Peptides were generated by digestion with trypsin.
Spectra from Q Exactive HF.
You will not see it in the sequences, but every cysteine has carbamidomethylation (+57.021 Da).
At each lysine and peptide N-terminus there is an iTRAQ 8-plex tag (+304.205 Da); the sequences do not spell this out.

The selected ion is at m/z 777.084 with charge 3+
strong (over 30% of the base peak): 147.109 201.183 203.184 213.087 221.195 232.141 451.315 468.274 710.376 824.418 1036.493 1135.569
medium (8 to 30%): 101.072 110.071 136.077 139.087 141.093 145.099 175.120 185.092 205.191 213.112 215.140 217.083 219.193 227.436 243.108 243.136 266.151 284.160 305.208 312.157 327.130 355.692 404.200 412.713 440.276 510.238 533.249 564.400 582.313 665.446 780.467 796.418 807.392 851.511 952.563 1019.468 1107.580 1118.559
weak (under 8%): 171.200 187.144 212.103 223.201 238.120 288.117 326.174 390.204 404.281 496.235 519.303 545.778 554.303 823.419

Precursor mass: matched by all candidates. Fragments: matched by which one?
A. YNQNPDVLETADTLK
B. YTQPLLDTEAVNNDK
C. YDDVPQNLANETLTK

A
How many b and y ions does each candidate match? 12 for A, 2 for B and 3 for C.

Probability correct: 0.99
Peak assignments: [(451.315, "y1"), (564.400, "y2"), (665.446, "y3"), (780.467, "y4"), (851.511, "y5"), (952.563, "y6"), (468.274, "b1"), (582.313, "b2"), (710.376, "b3"), (824.418, "b4"), (1036.493, "b6"), (1135.569, "b7"), (807.392, "b4-NH3"), (1019.468, "b6-NH3"), (440.276, "a1"), (796.418, "a4"), (185.092, "int PD-CO"), (187.144, "int TL-CO"), (212.103, "int NP"), (213.087, "int PD"), (215.140, "int TL"), (243.108, "int NQ"), (288.117, "int TAD"), (312.157, "int PDV"), (327.130, "int NPD"), (101.072, "imm. Q"), (136.077, "imm. Y"), (305.208, "cleaved tag")]